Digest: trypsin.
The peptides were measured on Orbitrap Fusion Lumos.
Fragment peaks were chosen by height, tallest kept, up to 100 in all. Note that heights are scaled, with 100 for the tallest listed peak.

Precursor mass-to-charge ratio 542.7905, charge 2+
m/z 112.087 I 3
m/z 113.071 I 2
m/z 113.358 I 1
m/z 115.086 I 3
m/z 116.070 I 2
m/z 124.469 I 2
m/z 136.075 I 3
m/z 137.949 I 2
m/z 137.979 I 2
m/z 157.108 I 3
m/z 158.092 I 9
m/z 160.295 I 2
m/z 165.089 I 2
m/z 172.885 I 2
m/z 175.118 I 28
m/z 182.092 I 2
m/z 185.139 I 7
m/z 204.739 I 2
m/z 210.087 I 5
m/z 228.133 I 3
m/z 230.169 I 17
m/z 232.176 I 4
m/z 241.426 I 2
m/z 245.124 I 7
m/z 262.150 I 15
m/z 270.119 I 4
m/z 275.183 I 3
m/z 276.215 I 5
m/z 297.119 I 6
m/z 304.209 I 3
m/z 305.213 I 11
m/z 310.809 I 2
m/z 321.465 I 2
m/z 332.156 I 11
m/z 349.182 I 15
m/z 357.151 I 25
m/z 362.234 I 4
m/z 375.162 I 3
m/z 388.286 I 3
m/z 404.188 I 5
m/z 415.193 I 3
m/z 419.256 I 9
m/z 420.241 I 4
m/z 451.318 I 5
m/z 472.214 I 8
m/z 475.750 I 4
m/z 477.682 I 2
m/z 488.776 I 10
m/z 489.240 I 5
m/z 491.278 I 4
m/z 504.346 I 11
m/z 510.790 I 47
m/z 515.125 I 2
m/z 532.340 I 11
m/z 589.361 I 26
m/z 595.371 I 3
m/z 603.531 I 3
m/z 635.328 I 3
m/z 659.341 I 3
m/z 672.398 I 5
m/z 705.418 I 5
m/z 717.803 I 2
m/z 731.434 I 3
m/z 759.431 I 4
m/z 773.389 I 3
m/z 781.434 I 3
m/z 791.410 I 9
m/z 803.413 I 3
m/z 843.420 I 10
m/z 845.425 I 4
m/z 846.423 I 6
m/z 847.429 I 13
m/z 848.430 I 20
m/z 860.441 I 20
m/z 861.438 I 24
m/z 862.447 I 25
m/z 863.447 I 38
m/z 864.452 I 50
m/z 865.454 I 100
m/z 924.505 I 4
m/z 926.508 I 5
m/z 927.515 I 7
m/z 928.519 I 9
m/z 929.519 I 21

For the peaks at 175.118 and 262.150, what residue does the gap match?
The spacing comes out at 87.032. That corresponds to serine (S), residue mass 87.032.

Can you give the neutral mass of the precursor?
1083.566 Da, i.e. (m/z − 1.00728) × 2.

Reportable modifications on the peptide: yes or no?
Yes, it has a TMTpro tag on the N-terminus and oxidation on M5.

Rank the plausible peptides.
1) [TMTpro]-GGLGM[Oxidation]SSR - 99%

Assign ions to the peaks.
112.087 = imm R-NH3 | 157.108 = y1-H2O | 158.092 = y1-NH3 | 175.118 = y1 | 245.124 = y2-NH3 | 262.150 = y2 | 305.213 = tag ion | 332.156 = y3-NH3 | 349.182 = y3 | 362.234 = b1 | 419.256 = b2 | 489.240 = y5-CH4SO | 504.346 = a3 | 510.790 = prec-CH4SO++ | 532.340 = b3 | 589.361 = b4 | 659.341 = y7-CH4SO | 672.398 = b5-CH4SO | 759.431 = b6-CH4SO

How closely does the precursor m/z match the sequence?
The computed m/z is 542.7906; the error is therefore -0.3 ppm.

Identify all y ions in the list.
y1, y2 and y3.

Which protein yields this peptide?
Rho guanine nucleotide exchange factor 1 (Arhgef1, Q61210), residues 301 to 308.

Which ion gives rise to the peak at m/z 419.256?
m/z 419.256 is assigned as b2, that is, the first 2 residues (GG), charge 1+.